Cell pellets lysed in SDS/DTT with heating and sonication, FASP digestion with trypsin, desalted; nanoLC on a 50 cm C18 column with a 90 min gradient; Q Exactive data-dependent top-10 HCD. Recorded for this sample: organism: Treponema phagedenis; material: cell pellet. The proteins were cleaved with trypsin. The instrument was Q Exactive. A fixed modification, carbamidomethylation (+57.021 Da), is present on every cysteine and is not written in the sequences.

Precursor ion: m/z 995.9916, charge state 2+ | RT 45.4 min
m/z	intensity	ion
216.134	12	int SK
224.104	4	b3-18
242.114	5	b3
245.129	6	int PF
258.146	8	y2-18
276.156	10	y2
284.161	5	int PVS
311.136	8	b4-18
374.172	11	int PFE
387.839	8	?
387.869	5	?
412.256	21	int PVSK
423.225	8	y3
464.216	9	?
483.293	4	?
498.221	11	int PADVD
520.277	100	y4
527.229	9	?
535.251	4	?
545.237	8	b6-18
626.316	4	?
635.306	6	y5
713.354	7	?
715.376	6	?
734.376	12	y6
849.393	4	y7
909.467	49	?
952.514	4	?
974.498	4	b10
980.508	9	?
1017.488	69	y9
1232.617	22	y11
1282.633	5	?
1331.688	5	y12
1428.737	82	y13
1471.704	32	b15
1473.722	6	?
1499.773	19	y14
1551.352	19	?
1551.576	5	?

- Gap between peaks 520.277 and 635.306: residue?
  Taking the difference yields 115.029, in agreement with aspartate (D), residue mass 115.027.

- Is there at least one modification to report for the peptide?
  No, none to report.

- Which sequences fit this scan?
  GPSSYAPVSKPADVDPFEK
Estimated confidence: confident, 99%